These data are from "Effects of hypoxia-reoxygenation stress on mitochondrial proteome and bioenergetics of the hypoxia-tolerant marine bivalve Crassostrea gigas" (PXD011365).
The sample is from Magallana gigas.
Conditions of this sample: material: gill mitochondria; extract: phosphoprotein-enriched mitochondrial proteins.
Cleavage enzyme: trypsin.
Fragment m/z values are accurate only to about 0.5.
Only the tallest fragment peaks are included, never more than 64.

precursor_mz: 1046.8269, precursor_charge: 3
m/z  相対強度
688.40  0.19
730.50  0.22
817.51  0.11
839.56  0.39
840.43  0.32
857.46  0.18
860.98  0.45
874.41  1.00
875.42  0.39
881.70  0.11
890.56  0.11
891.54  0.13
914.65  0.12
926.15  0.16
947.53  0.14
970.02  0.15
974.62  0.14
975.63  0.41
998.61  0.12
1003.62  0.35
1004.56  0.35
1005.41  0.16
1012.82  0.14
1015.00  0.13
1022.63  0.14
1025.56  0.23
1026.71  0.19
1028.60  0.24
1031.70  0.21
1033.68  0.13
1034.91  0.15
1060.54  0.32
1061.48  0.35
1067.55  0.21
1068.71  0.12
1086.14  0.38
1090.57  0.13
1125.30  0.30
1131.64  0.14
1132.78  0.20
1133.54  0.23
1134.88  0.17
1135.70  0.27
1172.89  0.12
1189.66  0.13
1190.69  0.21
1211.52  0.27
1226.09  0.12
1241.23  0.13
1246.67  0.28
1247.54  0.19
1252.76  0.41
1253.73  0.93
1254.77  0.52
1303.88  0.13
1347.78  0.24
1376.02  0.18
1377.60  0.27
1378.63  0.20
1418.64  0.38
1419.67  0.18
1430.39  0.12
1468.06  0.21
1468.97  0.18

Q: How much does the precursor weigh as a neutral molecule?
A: Evaluating 3 × (m/z − 1.00728) gives 3137.459 Da.

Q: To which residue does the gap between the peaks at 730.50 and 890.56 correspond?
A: The peaks are 160.06 apart, matching cysteine (C) with carbamidomethylation with residue mass 160.03.

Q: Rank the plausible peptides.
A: SKGVSSIAC(cam)ISVNDPFVMDAWGENQGANGK, probability 99%

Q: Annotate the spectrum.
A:
y(7)	688.40
y(8)	817.51
y(9)	874.41
y(10)	1060.54
y(11)	1131.64
y(12)	1246.67
y(13)	1377.60
y(16) 2+	860.98
y(18) 2+	975.63
y(21) 2+	1125.30
b(8)	730.50
b(9)	890.56
b(10)	1003.62
b(11)	1090.57
b(12)	1189.66
b(14)	1418.64
b(17) 2+	881.70
b(23) 2+	1226.09
y(9)-NH3	857.46
y(9) 13C	875.42
y(12) 13C	1247.54
y(13) 13C	1378.63
b(14) 13C	1419.67